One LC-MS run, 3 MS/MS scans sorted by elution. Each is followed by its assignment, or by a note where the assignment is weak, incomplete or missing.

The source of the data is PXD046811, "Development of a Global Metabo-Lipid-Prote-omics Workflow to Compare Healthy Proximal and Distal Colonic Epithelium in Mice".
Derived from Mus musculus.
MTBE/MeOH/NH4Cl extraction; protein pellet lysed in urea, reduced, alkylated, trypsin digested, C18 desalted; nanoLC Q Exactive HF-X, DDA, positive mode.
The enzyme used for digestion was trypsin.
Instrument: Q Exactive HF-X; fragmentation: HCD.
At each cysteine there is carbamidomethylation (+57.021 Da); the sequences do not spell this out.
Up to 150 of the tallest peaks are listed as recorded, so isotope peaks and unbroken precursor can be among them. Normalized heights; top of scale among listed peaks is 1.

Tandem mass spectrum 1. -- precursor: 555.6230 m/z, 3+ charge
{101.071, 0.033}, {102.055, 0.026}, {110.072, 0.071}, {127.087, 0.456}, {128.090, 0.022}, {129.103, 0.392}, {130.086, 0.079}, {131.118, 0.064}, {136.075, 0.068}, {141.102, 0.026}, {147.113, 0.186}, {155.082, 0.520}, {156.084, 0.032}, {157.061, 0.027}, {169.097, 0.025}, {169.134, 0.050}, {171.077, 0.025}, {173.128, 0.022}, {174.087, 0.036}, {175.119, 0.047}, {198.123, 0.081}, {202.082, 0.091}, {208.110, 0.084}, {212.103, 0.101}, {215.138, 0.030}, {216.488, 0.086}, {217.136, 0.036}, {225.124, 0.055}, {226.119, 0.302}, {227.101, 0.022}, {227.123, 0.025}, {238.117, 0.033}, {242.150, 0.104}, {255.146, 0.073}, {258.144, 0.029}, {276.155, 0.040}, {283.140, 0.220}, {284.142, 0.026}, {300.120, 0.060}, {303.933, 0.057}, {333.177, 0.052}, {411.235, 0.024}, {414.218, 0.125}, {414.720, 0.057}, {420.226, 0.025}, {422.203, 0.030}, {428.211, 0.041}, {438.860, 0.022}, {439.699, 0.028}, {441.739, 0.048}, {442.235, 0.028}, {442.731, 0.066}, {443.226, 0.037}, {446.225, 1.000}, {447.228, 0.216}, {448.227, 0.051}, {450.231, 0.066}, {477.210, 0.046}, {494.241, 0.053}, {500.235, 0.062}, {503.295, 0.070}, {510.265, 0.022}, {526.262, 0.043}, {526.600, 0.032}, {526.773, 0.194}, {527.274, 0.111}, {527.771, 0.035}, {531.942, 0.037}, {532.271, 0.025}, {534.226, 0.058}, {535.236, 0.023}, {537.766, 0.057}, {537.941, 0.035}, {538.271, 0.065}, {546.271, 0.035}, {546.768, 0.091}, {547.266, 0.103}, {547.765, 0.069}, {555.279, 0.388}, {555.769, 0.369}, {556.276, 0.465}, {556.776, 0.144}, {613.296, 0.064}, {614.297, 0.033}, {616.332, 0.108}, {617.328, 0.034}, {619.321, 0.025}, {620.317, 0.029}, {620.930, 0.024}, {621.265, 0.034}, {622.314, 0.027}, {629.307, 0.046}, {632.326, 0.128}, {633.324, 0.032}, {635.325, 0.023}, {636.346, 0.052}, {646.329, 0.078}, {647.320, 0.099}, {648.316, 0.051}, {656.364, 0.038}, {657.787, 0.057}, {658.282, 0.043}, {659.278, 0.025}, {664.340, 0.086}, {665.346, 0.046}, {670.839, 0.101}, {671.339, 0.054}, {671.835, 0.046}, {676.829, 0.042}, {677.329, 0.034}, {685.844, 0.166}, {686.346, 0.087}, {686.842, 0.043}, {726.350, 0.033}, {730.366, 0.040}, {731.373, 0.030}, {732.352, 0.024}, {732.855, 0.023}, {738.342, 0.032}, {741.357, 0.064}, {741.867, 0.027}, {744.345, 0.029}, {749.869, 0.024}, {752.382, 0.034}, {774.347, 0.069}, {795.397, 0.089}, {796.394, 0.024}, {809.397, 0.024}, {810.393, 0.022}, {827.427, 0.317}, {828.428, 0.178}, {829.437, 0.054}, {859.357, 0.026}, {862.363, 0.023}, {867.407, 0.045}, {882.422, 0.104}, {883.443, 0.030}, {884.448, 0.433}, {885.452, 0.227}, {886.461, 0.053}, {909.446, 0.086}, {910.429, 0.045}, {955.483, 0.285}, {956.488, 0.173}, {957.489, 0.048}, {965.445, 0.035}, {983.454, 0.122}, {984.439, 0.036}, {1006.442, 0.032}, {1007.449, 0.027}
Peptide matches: unknown
Neutral mass: 1663.847 Da

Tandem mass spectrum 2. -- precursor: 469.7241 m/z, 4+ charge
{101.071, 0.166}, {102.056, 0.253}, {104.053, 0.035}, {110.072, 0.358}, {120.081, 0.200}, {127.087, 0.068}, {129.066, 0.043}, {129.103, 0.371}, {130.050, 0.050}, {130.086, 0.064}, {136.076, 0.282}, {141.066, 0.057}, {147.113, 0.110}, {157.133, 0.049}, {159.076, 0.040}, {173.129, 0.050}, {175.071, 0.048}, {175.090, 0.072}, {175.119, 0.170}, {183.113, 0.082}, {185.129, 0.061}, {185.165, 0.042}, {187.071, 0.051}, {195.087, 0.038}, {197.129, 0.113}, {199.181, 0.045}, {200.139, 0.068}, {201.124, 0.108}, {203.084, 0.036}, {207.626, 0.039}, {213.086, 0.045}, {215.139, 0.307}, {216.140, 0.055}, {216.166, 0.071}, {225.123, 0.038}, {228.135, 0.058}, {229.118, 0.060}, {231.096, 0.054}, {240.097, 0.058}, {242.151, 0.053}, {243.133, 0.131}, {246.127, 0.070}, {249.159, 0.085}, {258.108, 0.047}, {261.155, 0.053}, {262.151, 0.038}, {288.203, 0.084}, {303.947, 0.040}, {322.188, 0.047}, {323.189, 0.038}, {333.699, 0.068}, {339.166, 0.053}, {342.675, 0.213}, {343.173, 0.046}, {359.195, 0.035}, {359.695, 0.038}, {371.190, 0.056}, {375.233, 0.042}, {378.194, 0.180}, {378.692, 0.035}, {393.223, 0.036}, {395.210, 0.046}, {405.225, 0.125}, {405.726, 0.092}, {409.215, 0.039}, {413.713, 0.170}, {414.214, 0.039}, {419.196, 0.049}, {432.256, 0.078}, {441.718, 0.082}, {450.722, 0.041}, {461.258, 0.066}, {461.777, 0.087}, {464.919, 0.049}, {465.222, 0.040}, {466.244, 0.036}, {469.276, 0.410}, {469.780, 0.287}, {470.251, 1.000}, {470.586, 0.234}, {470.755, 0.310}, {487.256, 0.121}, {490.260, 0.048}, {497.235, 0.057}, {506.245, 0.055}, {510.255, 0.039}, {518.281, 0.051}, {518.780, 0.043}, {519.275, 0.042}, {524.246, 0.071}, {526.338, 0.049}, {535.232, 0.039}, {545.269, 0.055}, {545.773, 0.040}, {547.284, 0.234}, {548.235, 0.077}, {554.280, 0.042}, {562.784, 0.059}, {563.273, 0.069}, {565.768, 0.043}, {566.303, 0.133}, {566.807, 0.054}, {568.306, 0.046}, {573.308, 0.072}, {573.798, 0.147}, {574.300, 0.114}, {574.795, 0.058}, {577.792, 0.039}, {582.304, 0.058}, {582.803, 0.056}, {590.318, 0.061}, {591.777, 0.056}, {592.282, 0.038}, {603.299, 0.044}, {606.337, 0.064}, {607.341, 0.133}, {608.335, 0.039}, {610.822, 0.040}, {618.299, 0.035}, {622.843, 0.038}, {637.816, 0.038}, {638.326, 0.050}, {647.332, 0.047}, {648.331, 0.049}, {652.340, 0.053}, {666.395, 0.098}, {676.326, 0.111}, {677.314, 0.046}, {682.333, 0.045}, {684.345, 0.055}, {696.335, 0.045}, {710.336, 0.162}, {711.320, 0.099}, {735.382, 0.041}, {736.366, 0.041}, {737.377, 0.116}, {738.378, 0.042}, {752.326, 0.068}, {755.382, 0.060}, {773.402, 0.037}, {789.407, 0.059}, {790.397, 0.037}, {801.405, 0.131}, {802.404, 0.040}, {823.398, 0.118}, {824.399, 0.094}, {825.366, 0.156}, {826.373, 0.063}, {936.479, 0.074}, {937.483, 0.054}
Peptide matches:
1. LGHGEEELETEKDFSR (0.80)
2. none of these (0.20)
Neutral mass: 1874.867 Da
Peak assignments:
- 175.119: y1
- 262.151: y2
- 409.215: y3
- 524.246: y4
- 652.340: y5
- 441.718: y7^2
- 506.245: y8^2
- 562.784: y9^2
- 752.326: b7
- 497.235: y8-H2O^2
- 554.280: y9-NH3^2
- 618.299: y10-H2O^2
- 465.222: precursor-H2O^4
- 102.056: imm E
- 110.072: imm H
- 120.081: imm F

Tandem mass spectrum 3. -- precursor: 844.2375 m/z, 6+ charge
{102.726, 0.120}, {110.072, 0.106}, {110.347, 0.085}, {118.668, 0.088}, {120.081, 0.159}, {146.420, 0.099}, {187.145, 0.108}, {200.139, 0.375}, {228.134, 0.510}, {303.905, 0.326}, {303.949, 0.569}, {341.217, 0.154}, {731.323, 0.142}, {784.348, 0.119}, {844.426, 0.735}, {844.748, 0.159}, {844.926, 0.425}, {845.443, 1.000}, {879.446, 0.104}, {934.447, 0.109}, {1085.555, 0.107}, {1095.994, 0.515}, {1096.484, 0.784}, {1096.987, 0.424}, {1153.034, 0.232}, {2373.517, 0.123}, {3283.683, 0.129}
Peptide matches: no peptide assigned
Neutral mass: 5059.381 Da